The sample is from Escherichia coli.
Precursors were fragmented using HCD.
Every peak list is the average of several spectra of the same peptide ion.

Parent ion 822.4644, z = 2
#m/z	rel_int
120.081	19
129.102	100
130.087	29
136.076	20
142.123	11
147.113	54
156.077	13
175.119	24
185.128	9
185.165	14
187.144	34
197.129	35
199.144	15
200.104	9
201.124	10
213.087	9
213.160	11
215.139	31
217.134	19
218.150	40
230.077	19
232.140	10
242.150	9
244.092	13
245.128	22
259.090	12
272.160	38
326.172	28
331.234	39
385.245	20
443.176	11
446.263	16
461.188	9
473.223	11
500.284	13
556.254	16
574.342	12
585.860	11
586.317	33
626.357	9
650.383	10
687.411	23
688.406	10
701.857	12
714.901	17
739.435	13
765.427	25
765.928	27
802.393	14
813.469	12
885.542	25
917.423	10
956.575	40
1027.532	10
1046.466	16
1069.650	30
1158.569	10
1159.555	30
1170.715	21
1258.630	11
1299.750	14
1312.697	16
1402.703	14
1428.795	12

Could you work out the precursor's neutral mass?
1642.914 Da, i.e. (m/z − 1.00728) × 2.

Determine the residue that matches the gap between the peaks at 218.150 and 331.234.
The gap equals 113.084 and corresponds to leucine or isoleucine (L/I), which has a residue mass of 113.084.

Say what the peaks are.
147.113 (y1 +K), 218.150 (y2 +A), 331.234 (y3 +L), 446.263 (y4 +D), 687.411 (y6 +LQ), 765.928 (y13 2+), 215.139 (b2 +IT), 473.223 (b4 +EE), 129.102 (y1-H2O), 130.087 (y1-NH3), 201.124 (y2-NH3), 197.129 (b2-H2O), 326.172 (b3-H2O), 556.254 (b5-H2O), 187.144 (a2), 813.469 (prec-H2O 2+), 461.188 (internal TEET), 688.406 (y6 iso1)

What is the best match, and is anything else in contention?
ITEETLAK[Propionamide]LQDLAK - confident

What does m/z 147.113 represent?
You are looking at y1 at m/z 147.113, which corresponds to the last residue (K), charge 1+.